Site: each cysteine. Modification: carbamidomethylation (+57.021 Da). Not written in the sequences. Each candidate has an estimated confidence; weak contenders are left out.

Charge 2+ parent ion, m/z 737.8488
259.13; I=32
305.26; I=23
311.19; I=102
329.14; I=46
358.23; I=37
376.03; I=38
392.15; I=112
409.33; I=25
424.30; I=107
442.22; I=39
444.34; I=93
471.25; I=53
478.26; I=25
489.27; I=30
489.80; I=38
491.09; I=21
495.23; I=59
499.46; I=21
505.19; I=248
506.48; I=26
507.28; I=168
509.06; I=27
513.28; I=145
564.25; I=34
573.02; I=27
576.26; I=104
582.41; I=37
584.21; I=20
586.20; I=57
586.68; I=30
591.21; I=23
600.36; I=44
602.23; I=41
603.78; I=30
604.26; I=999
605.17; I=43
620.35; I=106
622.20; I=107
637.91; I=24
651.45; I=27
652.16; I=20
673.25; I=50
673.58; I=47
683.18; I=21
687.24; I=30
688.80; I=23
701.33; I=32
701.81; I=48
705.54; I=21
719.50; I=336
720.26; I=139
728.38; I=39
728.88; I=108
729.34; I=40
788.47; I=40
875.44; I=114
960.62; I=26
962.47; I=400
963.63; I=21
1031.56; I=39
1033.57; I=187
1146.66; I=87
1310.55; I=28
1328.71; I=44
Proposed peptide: EAQLASSDDNPTVK
Estimated confidence: 0.99
Modifications: none | Calculated mass: 1473.6947 Da | Share of listed intensity explained: 34% | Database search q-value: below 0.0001 | Taxon: Prymnesium parvum | Neutral mass: 1473.683 Da | Residues the ladder does not order: E1-A2, D8-N10, P11-K14
Fragment annotation: y4 444.34 | y7 788.47 | y8 875.44 | y9 962.47 | y10 1033.57 | y11 1146.66 | y12^2 637.91 | b3 329.14 | b4 442.22 | b5 513.28 | b6 600.36 | b7 687.24 | b10 1031.56 | b3-H2O 311.19 | b4-H2O 424.30 | b5-H2O 495.23 | b6-H2O 582.41 | b13-H2O 1310.55 | p-H2O^2 728.88 | y9 isotope 963.63

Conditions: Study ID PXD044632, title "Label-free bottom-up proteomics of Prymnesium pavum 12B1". The origin of the sample is Prymnesium parvum. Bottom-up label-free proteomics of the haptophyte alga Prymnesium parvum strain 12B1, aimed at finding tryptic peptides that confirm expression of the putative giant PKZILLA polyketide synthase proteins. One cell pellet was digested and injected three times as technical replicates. Experimental condition: strain: 12B1; material: lyophilized cell pellet; extract: tryptic peptides (urea/SDS lysate). Digest: trypsin. Acquired on Orbitrap Fusion with CID. Fragments were measured at unit resolution, so match them within 0.5 m/z.